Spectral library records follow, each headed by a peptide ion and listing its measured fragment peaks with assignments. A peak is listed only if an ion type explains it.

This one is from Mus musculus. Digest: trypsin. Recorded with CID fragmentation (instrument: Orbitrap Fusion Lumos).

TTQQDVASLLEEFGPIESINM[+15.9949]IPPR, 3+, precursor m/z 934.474
1858.911 ... 3 b17 | 1730.870 ... 6 b16 isotope | 1729.862 ... 4 b16 | 1519.732 ... 18 b14
1501.725 ... 3 b14-H2O | 1462.710 ... 52 b13 | 1445.696 ... 6 b13-H2O isotope | 1444.698 ... 6 b13-H2O
1339.704 ... 7 y12 | 1315.641 ... 21 b12 | 1297.632 ... 3 b12-H2O | 1282.683 ... 5 y11
1186.597 ... 18 b11 | 1168.580 ... 3 b11-H2O | 1072.546 ... 7 y9 | 1065.050 ... 5 y19²⁺
1057.554 ... 30 b10 | 1039.545 ... 5 b10-H2O | 1029.534 ... 7 y18²⁺ | 1021.013 ... 7 y18-NH3²⁺
944.474 ... 28 b9 | 943.502 ... 16 y8 | 926.463 ... 4 b9-H2O | 873.437 ... 8 y15²⁺ isotope
872.936 ... 7 y15²⁺ | 856.474 ... 4 y7 | 831.387 ... 4 b8 | 808.409 ... 4 y14²⁺
744.353 ... 7 b7 | 743.389 ... 19 y6 | 726.339 ... 3 b7-H2O | 673.318 ... 11 b6
670.358 ... 6 y12²⁺ | 642.349 ... 9 y11²⁺ isotope | 641.846 ... 8 y11²⁺ | 629.345 ... 3 y5
482.310 ... 7 y4 | 369.225 ... 100 y3 | 351.214 ... 4 y3-H2O
Confidence: almost certain, 99%

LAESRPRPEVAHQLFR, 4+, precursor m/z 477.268
672.366 ... 100 b12²⁺ | 603.836 ... 75 b11²⁺ | 598.661 ... 7 y15³⁺ isotope | 598.326 ... 5 y15³⁺
574.648 ... 4 y14³⁺ | 568.318 ... 7 b10²⁺ | 563.333 ... 48 y4 | 557.303 ... 3 b5
548.799 ... 3 y9²⁺ | 546.306 ... 8 y4-NH3 | 545.322 ... 4 y4-H2O | 531.966 ... 9 y13³⁺ isotope
531.633 ... 8 y13³⁺ | 529.296 ... 5 b14³⁺ isotope | 528.962 ... 4 b14³⁺ | 518.783 ... 7 b9²⁺
491.600 ... 29 b13³⁺ isotope | 491.266 ... 27 b13³⁺ | 473.262 ... 31 precursor-NH3⁴⁺ isotope | 473.011 ... 45 precursor-NH3⁴⁺
448.994 ... 2 y15⁴⁺ | 448.579 ... 26 b12³⁺ | 435.752 ... 4 y7²⁺ | 435.273 ... 38 y3
405.734 ... 6 b7²⁺ | 399.228 ... 5 y13⁴⁺ isotope | 398.976 ... 9 y13⁴⁺ | 350.700 ... 8 y5²⁺
322.189 ... 17 y2 | 282.170 ... 5 y4²⁺ | 175.120 ... 4 y1
Confidence: almost certain, 99%

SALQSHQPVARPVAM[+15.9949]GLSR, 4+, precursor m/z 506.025
752.372 ... 4 b7 | 734.365 ... 2 b7-H2O | 635.361 ... 13 y12²⁺ | 621.675 ... 100 y17³⁺
586.836 ... 5 y11²⁺ | 583.980 ... 48 y16³⁺ | 541.293 ... 37 y15³⁺ | 537.300 ... 16 y10²⁺
530.613 ... 3 b15³⁺ | 512.616 ... 3 y14³⁺ isotope | 512.281 ... 2 y14³⁺ | 484.267 ... 2 y18⁴⁺
474.749 ... 5 b9²⁺ | 466.758 ... 55 y17⁴⁺ isotope | 466.508 ... 46 y17⁴⁺ | 462.252 ... 4 internal HQPV
432.259 ... 4 y4 | 423.910 ... 9 y12³⁺ | 400.221 ... 5 b4 | 376.690 ... 5 b7²⁺
272.161 ... 7 b3 | 242.151 ... 2 internal LQ
Confidence: almost certain, 99%

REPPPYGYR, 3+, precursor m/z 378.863
655.322 ... 56 y5 | 558.269 ... 85 y4 | 480.258 ... 18 b4 | 425.218 ... 8 y7²⁺
399.202 ... 9 b7²⁺ | 395.205 ... 100 y3 | 383.205 ... 97 b3 | 372.859 ... 11 precursor-H2O³⁺
370.691 ... 27 b6²⁺ | 365.195 ... 3 b3-H2O | 358.179 ... 2 internal PPY | 338.184 ... 10 y2
328.165 ... 12 y5²⁺ | 289.159 ... 96 b5²⁺ | 286.152 ... 13 b2 | 240.633 ... 63 b4²⁺
175.120 ... 2 y1
Confidence: almost certain, 99%